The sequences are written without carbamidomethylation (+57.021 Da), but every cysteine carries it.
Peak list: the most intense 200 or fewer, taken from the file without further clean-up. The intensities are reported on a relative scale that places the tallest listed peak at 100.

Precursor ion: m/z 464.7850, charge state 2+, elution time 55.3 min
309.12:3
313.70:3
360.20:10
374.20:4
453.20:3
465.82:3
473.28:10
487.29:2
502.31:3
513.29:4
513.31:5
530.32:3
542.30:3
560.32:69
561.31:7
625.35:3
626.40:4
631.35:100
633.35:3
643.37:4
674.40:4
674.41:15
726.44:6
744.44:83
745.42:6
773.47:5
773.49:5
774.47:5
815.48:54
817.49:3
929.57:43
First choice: LALASLANR - 99%
Monoisotopic mass: 927.5502 Da
Mass error: +5.7 ppm
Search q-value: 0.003
Observed mass: 927.555 Da
Residues whose order the peaks leave open: A7-R9
Matched peaks: 360.20 is y3, 473.28 is y4, 542.30 is y5-18, 560.32 is y5, 631.35 is y6, 744.44 is y7, 815.48 is y8

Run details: Digestion enzyme: trypsin. The spectra were recorded on timsTOF HT.